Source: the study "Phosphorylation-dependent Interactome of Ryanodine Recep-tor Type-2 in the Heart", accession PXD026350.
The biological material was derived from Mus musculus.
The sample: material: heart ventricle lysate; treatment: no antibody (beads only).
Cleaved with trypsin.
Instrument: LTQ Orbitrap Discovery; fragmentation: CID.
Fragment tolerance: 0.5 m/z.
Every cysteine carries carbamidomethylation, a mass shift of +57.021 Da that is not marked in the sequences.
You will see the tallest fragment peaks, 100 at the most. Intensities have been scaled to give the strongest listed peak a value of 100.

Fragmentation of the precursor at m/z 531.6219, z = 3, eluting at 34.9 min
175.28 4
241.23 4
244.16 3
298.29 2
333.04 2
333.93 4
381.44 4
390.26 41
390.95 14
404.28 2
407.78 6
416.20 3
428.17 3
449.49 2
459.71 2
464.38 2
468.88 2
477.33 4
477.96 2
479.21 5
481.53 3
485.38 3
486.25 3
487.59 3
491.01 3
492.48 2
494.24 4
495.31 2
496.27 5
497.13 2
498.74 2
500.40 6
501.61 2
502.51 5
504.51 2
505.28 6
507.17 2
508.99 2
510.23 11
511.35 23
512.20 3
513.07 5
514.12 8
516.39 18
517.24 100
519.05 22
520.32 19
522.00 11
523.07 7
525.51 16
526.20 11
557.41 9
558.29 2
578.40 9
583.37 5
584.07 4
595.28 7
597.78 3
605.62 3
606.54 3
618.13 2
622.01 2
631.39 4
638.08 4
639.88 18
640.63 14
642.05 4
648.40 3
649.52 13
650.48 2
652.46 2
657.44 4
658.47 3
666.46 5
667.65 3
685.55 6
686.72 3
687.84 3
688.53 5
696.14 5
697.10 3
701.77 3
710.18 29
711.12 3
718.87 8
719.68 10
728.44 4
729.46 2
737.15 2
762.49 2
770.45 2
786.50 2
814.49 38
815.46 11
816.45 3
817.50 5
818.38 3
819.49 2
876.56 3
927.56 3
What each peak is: nothing assigned
Proposed peptide: unidentified